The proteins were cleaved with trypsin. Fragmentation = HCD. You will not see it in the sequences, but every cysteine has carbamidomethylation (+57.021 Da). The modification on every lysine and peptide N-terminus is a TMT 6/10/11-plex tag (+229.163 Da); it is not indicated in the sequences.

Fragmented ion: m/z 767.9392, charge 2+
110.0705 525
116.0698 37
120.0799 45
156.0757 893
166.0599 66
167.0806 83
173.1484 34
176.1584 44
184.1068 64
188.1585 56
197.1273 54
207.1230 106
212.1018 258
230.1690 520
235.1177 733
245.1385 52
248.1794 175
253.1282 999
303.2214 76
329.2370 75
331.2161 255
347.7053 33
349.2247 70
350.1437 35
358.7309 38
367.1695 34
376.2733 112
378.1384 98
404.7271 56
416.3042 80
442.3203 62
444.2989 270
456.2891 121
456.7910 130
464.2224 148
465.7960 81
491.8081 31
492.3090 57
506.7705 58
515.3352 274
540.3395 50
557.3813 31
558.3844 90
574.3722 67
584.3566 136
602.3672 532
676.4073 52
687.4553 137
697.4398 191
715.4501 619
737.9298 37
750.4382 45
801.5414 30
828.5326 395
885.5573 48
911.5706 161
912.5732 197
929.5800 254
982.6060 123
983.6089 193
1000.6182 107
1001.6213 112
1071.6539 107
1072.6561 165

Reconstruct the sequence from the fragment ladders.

Neutral mass 1533.864 Da (precursor m/z 767.9392, 2+).

The y series goes from the C-terminus, and its starting value is water plus a proton (19.018):
y1 156.0757: +137.0579 = H
y2 253.1282: +97.0525 = P
y3 367.1695: +114.0413 = N
y4 464.2224: +97.0529 = P
Final y -> MH+: 1070.65 = an unassigned stretch

With a proton (1.007) as the starting point, the b ladder from the N-terminus reads:
b1 331.2161: +330.2088 = T with the terminal +229.16
b2 444.2989: +113.0828 = L/I
b3 515.3352: +71.0363 = A
b4 602.3672: +87.0320 = S
b5 715.4501: +113.0829 = L/I
b6 828.5326: +113.0825 = L/I
b7 929.5800: +101.0474 = T
b8 1000.6182: +71.0382 = A
b9 1071.6539: +71.0357 = A

The matched sequence, TIASLLTAAPNPH, has a theoretical mass of 1533.872 Da. The mass differences alone cannot distinguish L from I.

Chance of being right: 0.99
Fragment annotation: imm. H at 110.0705 | y1 at 156.0757 | PN-CO internal at 184.1068 | PN internal at 212.1018 | intact tag at 230.1690 | y2-H2O at 235.1177 | y2 at 253.1282 | a1 at 303.2214 | b1 at 331.2161 | y3-NH3 at 350.1437 | y3 at 367.1695 | a2 at 416.3042 | b2 at 444.2989 | y4 at 464.2224 | b3 at 515.3352 | a4 at 574.3722 | b4-H2O at 584.3566 | b4 at 602.3672 | a5 at 687.4553 | b5-H2O at 697.4398 | b5 at 715.4501 | b6 at 828.5326 | b7-H2O at 911.5706 | b7 at 929.5800 | b8-H2O at 982.6060 | b8 at 1000.6182 | b8 M+1 at 1001.6213 | b9 at 1071.6539